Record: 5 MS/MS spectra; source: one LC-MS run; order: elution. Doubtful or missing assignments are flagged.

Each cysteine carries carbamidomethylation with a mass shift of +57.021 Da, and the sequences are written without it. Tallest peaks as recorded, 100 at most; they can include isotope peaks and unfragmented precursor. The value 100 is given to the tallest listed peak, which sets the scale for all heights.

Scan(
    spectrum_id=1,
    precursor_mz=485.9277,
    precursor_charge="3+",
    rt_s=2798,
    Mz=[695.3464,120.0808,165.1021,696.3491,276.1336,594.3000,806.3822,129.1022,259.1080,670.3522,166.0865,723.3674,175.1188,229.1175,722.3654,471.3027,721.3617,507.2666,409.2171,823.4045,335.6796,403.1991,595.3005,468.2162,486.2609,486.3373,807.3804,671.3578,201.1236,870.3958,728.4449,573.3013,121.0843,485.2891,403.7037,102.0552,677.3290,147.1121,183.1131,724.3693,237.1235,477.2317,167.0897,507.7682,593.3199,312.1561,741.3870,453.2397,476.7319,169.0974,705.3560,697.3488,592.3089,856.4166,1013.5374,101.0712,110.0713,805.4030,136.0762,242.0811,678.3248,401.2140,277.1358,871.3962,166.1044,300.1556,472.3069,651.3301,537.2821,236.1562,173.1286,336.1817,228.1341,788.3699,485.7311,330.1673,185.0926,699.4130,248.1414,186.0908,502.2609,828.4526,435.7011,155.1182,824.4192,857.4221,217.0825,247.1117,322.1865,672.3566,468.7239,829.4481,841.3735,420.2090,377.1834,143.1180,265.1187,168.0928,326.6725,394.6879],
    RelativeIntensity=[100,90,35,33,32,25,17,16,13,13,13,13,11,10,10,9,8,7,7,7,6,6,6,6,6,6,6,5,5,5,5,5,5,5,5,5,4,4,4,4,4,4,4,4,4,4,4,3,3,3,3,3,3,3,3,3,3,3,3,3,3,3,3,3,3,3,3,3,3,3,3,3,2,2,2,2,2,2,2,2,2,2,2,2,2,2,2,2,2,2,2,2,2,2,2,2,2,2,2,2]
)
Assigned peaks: no ion series assigned
Best match: no confident match
Part of the spectrum fits: FQTGQSFR/2 at m/z 485.74, with 175.12: y1; 276.13: b2; 322.19: y2; 377.18: b3; 409.22: y3; 537.28: y4; 594.30: y5; 695.35: y6; 823.40: y7

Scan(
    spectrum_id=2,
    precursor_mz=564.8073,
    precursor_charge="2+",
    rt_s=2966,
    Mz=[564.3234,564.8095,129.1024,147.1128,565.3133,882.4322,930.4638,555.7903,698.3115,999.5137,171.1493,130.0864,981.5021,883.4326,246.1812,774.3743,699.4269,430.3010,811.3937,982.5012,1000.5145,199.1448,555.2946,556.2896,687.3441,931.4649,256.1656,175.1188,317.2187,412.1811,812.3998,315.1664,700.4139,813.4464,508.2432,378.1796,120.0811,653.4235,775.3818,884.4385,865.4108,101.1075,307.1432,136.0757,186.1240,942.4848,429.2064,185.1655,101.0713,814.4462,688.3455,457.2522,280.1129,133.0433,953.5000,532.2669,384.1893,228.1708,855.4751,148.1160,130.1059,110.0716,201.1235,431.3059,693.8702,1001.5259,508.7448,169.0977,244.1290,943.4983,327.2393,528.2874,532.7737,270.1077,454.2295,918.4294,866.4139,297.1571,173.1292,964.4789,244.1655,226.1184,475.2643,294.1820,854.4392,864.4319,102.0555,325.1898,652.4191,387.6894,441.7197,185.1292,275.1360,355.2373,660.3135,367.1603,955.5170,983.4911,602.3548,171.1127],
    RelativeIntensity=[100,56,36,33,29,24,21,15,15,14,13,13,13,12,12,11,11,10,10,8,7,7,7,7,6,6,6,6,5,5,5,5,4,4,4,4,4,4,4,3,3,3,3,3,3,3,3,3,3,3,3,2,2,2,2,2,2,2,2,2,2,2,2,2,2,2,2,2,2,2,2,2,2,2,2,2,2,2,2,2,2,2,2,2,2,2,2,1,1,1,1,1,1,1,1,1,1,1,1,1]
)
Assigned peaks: 175.12: y1 +R; 475.26: y4 +NSV; 687.34: y6 +PD; 774.37: y7 +S; 387.69: y7^2; 930.46: y9 +GV; 199.14: b2 +VV; 256.17: b3 +G; 355.24: b4 +V; 457.25: y4-18; 171.15: a2; 228.17: a3; 327.24: a4; 555.79: precursor-18^2; 226.12: internal GVS-18; 244.13: internal GVS; 556.29: precursor-18^2 isotope; 688.35: y6 isotope; 775.38: y7 isotope; 931.46: y9 isotope
Best match: VVGVSPDNSVR [likely]

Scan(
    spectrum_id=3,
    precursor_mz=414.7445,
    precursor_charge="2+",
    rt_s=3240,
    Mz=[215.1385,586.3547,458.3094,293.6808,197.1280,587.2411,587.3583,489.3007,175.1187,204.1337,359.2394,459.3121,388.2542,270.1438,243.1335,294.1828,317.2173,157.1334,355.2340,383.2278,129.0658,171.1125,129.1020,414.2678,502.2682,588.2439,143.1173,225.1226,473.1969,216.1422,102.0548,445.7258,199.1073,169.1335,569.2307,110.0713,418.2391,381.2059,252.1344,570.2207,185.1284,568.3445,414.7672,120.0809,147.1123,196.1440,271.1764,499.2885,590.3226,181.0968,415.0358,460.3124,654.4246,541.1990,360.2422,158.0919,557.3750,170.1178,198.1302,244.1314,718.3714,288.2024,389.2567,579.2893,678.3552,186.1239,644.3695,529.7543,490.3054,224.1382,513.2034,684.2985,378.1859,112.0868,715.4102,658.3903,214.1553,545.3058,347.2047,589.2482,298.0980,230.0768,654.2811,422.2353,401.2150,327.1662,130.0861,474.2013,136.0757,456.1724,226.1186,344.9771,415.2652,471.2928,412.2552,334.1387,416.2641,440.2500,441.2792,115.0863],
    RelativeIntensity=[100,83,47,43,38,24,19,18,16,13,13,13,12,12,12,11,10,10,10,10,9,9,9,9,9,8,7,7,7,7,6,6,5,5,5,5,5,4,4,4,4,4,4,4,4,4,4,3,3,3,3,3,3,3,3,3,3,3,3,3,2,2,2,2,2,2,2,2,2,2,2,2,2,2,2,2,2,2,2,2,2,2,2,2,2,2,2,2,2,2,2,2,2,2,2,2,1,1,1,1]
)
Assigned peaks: 147.11: y1 +K; 204.13: y2 +G; 317.22: y3 +I; 388.25: y4 +A; 489.30: y5 +T; 586.35: y6 +P; 293.68: y6^2; 243.13: b2 +EI; 129.10: y1-18; 130.09: y1-17; 186.12: y2-18; 471.29: y5-18; 568.34: y6-18; 225.12: b2-18; 102.05: a1; 215.14: a2; 143.12: internal IG-28; 157.13: internal AI-28; 171.11: internal IG; 181.10: internal PT-18; 185.13: internal AI; 199.11: internal PT; 252.13: internal PTA-18; 270.14: internal PTA; 383.23: internal IPTA; 440.25: internal PTAIG; 216.14: a2 isotope; 294.18: y6^2 isotope; 389.26: y4 isotope; 490.31: y5 isotope; 587.36: y6 isotope
Best match: EIPTAIGK [near certain]
Modifications: none
Chemical formula: C37H65N9O12
Apparently also in the isolation window: DNDKNPVVALR/3 at m/z 414.23, with 175.12: y1; 230.08: b2; 288.20: y2; 359.24: y3; 458.31: y4; 473.20: b4; 557.38: y5; 587.24: b5; 654.42: y6

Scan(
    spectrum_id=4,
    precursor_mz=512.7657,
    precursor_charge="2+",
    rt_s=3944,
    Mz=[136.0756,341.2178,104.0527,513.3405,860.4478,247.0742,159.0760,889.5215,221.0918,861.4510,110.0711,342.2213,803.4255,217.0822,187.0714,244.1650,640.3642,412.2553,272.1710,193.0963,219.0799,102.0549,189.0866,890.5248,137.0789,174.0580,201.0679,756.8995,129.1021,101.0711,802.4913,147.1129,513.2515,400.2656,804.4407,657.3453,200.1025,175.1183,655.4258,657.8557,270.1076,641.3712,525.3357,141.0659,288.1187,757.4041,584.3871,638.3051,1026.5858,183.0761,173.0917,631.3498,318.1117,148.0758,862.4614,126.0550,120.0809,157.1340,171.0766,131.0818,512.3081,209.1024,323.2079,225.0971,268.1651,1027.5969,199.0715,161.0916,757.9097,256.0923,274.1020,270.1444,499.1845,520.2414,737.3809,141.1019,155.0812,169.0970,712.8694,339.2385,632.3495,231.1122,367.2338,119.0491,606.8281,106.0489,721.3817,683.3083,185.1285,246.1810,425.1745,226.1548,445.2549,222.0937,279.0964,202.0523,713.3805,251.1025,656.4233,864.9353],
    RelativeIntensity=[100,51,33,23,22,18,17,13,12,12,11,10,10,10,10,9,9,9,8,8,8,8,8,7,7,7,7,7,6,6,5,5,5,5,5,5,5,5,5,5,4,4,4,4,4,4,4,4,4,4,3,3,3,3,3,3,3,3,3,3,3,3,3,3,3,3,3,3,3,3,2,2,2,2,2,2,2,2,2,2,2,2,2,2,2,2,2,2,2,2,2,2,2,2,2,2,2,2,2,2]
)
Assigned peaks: 147.11: y1 +K; 244.17: y2 +P; 341.22: y3 +P; 412.26: y4 +A; 525.34: y5 +L; 640.36: y6 +D; 803.43: y7 +Y; 860.45: y8 +G; 221.09: b2 +YG; 499.18: b4 +YD; 683.31: b6 +LA; 129.10: y1-18; 226.15: y2-18; 323.21: y3-18; 193.10: a2; 141.10: internal AP-28; 157.13: internal LA-28; 169.10: internal AP; 185.13: internal LA; 251.10: internal YD-28; 279.10: internal YD; 136.08: immonium Y; 137.08: immonium Y isotope; 222.09: b2 isotope; 342.22: y3 isotope; 641.37: y6 isotope; 861.45: y8 isotope; 862.46: y8 2nd isotope
Best match: YGYDLAPPK picked at isotope +1 [very likely]
Modifications: none
Chemical formula: C49H70N10O14
Apparently also in the isolation window: MDASEAQTDAHSFAALKPR/4 at m/z 512.25, with 175.12: y1; 247.07: b2; 272.17: y2; 318.11: b3; 400.27: y3; 584.39: y5; 655.43: y6; 802.49: y7; 889.52: y8; 1026.59: y9

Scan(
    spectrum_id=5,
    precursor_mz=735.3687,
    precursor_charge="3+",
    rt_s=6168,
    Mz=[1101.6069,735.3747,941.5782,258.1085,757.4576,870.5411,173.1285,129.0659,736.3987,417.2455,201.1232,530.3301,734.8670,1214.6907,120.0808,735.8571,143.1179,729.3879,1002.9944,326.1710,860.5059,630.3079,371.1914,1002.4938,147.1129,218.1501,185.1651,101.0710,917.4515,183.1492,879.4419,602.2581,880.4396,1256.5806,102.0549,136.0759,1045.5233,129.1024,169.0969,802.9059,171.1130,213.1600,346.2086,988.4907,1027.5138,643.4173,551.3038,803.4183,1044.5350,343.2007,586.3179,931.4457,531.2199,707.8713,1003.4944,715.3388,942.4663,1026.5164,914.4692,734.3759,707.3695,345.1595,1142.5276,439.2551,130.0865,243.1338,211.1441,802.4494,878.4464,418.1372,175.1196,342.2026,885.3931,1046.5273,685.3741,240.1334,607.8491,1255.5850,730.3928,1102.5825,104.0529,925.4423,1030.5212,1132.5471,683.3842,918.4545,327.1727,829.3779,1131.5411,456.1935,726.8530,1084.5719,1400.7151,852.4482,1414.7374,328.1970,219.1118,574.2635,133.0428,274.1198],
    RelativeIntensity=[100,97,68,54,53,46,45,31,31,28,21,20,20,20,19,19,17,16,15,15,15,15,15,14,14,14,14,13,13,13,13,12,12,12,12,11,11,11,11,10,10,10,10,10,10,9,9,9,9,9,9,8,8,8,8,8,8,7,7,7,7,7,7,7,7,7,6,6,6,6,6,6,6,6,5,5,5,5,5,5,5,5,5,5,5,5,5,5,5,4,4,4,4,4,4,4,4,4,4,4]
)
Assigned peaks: 147.11: y1 +K; 729.39: y6; 917.45: y8 +GM; 988.49: y9 +A; 1400.72: y13; 802.91: y15^2 +GF; 852.45: y16^2 +V; 1002.49: y19^2 +ADN; 201.12: b2 +TV; 129.10: y1-18; 130.09: y1-17; 173.13: a2; 735.37: precursor^3; 102.05: immonium E; 104.05: immonium M; 120.08: immonium F; 730.39: y6 isotope; 918.45: y8 isotope; 1002.99: y19^2 isotope; 1003.49: y19^2 2nd isotope
Best match: TVADNVGFGLELAGMPEAERK [very likely]
Modifications: none
Chemical formula: C95H154N26O32S

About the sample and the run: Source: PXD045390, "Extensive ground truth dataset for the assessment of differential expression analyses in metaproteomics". The digesting enzyme was trypsin. The peptide ions were fragmented by HCD; the mass spectrometer was Orbitrap Exploris 480.